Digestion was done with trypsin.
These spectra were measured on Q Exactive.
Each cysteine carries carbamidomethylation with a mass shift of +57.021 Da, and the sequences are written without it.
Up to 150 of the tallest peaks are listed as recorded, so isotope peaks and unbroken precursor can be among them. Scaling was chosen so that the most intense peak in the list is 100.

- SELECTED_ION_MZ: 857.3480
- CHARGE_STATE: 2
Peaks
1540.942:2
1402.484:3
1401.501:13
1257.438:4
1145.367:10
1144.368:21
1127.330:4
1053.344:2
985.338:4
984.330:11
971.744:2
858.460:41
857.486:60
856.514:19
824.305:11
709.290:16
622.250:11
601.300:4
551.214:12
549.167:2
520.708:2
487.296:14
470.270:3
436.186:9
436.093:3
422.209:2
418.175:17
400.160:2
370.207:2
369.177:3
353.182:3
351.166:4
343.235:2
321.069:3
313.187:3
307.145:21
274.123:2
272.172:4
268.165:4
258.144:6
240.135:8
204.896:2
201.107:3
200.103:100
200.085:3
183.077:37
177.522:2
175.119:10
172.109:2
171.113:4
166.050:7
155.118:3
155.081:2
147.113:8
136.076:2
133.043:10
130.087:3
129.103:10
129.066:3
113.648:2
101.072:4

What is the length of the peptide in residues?
Residues: 15.

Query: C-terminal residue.
It is lysine (K).

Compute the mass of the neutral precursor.
The calculation (m/z − 1.00728) × 2 returns 1712.681 Da.

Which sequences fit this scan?
AQIGSLCCDSADECK (99%)

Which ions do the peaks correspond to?
ion	m/z
b2	200.103
b2-NH3	183.077
y2	307.145
y9	1144.368
y3-H2O	418.175
y6	709.290
y12	1401.501
y4	551.214
y8	984.330
y7	824.305
y5	622.250
y9 isotope	1145.367
y1-H2O	129.103
immonium C(cam)	133.043
y3	436.186
internal IGS-H2O	240.135
y1	147.113
internal IGS	258.144
immonium Q	101.072
internal IG	171.113
y9-NH3	1127.330
y10	1257.438
y8 isotope	985.338
b4-NH3	353.182
y1-NH3	130.087
internal CCD	436.093
internal CC	321.069
b2 isotope	201.107
b3	313.187
b4	370.207
a2	172.109
internal LC	274.123

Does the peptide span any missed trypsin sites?
Count: 0.